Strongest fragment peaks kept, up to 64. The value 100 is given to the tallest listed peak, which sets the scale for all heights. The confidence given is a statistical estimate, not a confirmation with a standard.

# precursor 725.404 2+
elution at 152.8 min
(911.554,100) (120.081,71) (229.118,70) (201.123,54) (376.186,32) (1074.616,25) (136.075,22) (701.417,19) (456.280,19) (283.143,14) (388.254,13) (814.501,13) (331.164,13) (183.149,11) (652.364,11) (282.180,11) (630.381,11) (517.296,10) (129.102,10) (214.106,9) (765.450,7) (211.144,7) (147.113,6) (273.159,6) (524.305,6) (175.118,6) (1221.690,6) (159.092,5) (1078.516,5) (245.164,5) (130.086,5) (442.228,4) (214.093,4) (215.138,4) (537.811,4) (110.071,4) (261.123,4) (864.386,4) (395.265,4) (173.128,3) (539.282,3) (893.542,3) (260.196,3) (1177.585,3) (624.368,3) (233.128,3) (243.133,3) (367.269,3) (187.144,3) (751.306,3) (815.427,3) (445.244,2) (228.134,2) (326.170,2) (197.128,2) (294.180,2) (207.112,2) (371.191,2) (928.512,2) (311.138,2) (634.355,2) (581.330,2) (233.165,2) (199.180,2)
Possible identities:
  DIFYPLALEGALK: likely
  DLFYPLALEGALK: unlikely
The I/L forms fit the peaks equally well.
Neutral mass: 1448.793 Da
Peak identities (best match):
(911.554,100)(y9) (120.081,71)(immonium F) (229.118,70)(b2) (201.123,54)(a2) (376.186,32)(b3) (1074.616,25)(y10) (136.075,22)(immonium Y) (701.417,19)(y7) (456.280,19)(y9 2+) (283.143,14)(FY-CO internal) (388.254,13)(y4) (814.501,13)(y8) (331.164,13)(unassigned) (183.149,11)(PL-CO internal) (652.364,11)(unassigned) (282.180,11)(PLA internal) (630.381,11)(y6) (517.296,10)(y5) (129.102,10)(y1-H2O) (214.106,9)(unassigned) (765.450,7)(unassigned) (211.144,7)(PL internal) (147.113,6)(y1) (273.159,6)(unassigned) (524.305,6)(PLALE internal) (175.118,6)(unassigned) (1221.690,6)(y11) (159.092,5)(unassigned) (1078.516,5)(unassigned) (245.164,5)(unassigned) (130.086,5)(y1-NH3) (442.228,4)(unassigned) (214.093,4)(unassigned) (215.138,4)(LE-CO internal) (537.811,4)(y10 2+) (110.071,4)(unassigned) (261.123,4)(YP internal) (864.386,4)(unassigned) (395.265,4)(PLAL internal) (173.128,3)(unassigned) (539.282,3)(unassigned) (893.542,3)(y9-H2O) (260.196,3)(y2) (1177.585,3)(unassigned) (624.368,3)(unassigned) (233.128,3)(YP-CO internal) (243.133,3)(LE internal) (367.269,3)(unassigned) (187.144,3)(unassigned) (751.306,3)(unassigned) (815.427,3)(unassigned) (445.244,2)(YPLA internal) (228.134,2)(unassigned) (326.170,2)(unassigned) (197.128,2)(unassigned) (294.180,2)(unassigned) (207.112,2)(unassigned) (371.191,2)(ALEG internal) (928.512,2)(unassigned) (311.138,2)(FY internal) (634.355,2)(unassigned) (581.330,2)(PLALEG internal) (233.165,2)(unassigned) (199.180,2)(unassigned)

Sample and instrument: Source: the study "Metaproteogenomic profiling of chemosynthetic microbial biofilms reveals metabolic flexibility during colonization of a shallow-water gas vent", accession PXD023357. Sample conditions: organism: microbial mat metagenome (Epsilon- and Gammaproteobacteria); material: filamentous microbial biofilm; setting: shallow-water marine gas vent, about 3 m depth; extract: total protein, Laemmli buffer and urea, in-gel trypsin digest; method: label-free nanoLC-MS/MS, C18, Q Exactive HF, data-dependent acquisition. The digesting enzyme was trypsin.